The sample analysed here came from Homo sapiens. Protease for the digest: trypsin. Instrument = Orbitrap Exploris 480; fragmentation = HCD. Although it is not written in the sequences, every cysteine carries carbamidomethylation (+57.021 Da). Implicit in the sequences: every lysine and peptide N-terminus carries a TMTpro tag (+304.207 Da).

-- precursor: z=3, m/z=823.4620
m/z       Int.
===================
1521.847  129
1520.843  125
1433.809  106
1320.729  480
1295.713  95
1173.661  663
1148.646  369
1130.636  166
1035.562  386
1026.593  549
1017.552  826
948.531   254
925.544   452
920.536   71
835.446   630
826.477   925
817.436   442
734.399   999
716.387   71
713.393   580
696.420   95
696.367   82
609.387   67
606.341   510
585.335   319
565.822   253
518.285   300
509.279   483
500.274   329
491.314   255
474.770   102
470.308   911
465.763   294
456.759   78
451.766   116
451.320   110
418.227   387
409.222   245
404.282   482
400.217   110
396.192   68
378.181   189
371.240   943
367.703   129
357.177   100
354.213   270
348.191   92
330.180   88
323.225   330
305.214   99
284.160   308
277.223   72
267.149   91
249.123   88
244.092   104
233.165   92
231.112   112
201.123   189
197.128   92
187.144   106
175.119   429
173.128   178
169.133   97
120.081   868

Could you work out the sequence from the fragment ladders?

Precursor m/z = 823.4620, charge = 3+, neutral mass = 2467.364 Da.

y fragments, read from the C-terminus, starting with one water and one proton (19.018):
y1 175.119: +156.101 = R
y3 371.240: +196.121 = possibly P + V
y4 470.308: +99.068 = V
y5 585.335: +115.027 = D
y6 713.393: +128.058 = Q
y7 826.477: +113.084 = L/I
y8 925.544: +99.067 = V
y9 1026.593: +101.049 = T
y10 1173.661: +147.068 = F
y11 1320.729: +147.068 = F
y12 1433.809: +113.080 = L/I
y13 1520.843: +87.034 = S
Remainder from the last y ion to MH+: 947.53 = a gap of unknown composition

From the N-terminus, the b series, with one proton (1.007) as its origin:
b1 404.282: +403.275 = V with the terminal +304.21
b2 491.314: +87.032 = S
b3 606.341: +115.027 = maybe D
b4 734.399: +128.058 = Q
b5 835.446: +101.047 = T
b6 948.531: +113.085 = L/I
b7 1035.562: +87.031 = S
b8 1148.646: +113.084 = L/I
b9 1295.713: +147.067 = F

Result: VS[115.027]QTLSLFFTVLQDV[196.121]R, incomplete where a mass is shown. Read L as L or I.

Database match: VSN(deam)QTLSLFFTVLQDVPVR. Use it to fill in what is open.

Gap 115.027 -> N(deam) (115.027)
Gap 196.121 -> PV (196.121)
The whole peptide comes to 2467.365 Da, against 2467.364 measured.

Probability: 98%
Fragment annotation: 120.081 [F immonium], 169.133 [internal VP-CO], 173.128 [internal LS-CO], 175.119 [y1], 197.128 [internal VP], 201.123 [internal LS], 231.112 [internal FT-H2O], 244.092 [internal N(deam)Q], 249.123 [internal FT], 305.214 [whole tag], 348.191 [y6-H2O^2+], 354.213 [y3-NH3], 357.177 [internal LQD], 371.240 [y3], 378.181 [internal FFT-H2O], 396.192 [internal FFT], 404.282 [b1], 470.308 [y4], 491.314 [b2], 585.335 [y5], 606.341 [b3], 696.367 [y6-NH3], 713.393 [y6], 716.387 [b4-H2O], 734.399 [b4], 817.436 [b5-H2O], 826.477 [y7], 835.446 [b5], 920.536 [a6], 925.544 [y8], 948.531 [b6], 1017.552 [b7-H2O], 1026.593 [y9], 1035.562 [b7], 1130.636 [b8-H2O], 1148.646 [b8], 1173.661 [y10], 1295.713 [b9], 1320.729 [y11], 1433.809 [y12], 1520.843 [y13], 1521.847 [y13 iso1]